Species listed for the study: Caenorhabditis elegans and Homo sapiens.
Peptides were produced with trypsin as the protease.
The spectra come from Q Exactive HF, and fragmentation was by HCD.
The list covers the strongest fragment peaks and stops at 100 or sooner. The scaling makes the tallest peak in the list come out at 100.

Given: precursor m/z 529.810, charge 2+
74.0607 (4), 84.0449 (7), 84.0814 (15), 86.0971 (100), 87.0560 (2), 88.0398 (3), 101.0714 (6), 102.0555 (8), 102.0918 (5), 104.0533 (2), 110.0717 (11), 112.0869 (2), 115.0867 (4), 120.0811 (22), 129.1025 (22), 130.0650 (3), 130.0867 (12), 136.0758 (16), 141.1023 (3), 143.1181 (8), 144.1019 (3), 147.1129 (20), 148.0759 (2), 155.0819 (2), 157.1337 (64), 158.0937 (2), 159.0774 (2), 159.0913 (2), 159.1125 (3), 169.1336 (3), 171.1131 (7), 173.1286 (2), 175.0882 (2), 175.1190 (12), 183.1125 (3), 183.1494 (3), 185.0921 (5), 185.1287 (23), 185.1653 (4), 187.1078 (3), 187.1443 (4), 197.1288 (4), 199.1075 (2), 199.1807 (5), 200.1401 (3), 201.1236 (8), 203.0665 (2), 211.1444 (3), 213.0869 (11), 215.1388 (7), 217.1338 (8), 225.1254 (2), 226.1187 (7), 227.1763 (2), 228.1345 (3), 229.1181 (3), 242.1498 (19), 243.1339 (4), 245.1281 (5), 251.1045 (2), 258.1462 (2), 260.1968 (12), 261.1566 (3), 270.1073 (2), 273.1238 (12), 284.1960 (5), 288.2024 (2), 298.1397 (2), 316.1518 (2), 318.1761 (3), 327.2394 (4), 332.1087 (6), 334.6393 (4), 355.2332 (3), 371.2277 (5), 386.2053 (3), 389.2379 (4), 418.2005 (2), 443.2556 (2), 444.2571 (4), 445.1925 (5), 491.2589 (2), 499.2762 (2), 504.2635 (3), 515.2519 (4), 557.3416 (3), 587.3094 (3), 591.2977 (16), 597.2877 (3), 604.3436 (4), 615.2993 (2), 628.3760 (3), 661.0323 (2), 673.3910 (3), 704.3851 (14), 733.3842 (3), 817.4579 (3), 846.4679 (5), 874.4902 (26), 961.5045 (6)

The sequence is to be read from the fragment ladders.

Since the precursor at m/z 529.810 has charge 2+, its neutral mass is 1057.605 Da.

We read the y series from the C-terminus, starting from water plus a proton (19.018):
y1 147.1129: +128.0951 = K
y2 260.1968: +113.0839 = L/I
y3 389.2379: +129.0411 = E
y4 504.2635: +115.0256 = D
y5 591.2977: +87.0342 = S
y6 704.3851: +113.0874 = L/I
y7 817.4579: +113.0728 = L/I
y8 874.4902: +57.0323 = G
From: last y ion; to: whole peptide (MH+); difference: 184.12 = possibly A + L/I

With a proton (1.007) as the starting point, the b ladder from the N-terminus reads:
b2 185.1287: +184.1214 = possibly A + L/I
b3 242.1498: +57.0211 = G
b4 355.2332: +113.0834 = L/I

Result: <gap 184.1214>GLLSDELK, incomplete where a mass is shown. L is written for L/I.

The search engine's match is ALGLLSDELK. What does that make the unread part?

AL accounts for the 184.1214 gap (calc. 184.121).
Peptide mass: 1057.602 Da (calculated).

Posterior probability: 99%
Assignments: 84.0449: imm(E-H2O); 84.0814: imm(K-NH3); 86.0971: imm(L/I); 88.0398: imm(D); 102.0555: imm(E); 129.1025: y1-H2O; 130.0867: y1-NH3; 143.1181: int LG-CO; 147.1129: y1; 157.1337: a2; 171.1131: int LG; 173.1286: int LS-CO; 183.1125: int LS-H2O; 185.1287: b2; 199.1807: int LL-CO; 201.1236: int LS; 203.0665: int SD; 215.1388: int EL-CO; 225.1254: int EL-H2O; 227.1763: int LL; 242.1498: b3; 243.1339: int EL; 260.1968: y2; 284.1960: int LGL; 298.1397: int LSD-H2O; 316.1518: int LSD; 327.2394: a4; 332.1087: int SDE; 355.2332: b4; 371.2277: y3-H2O; 389.2379: y3; 445.1925: int LSDE; 504.2635: y4; 591.2977: y5; 704.3851: y6; 817.4579: y7; 874.4902: y8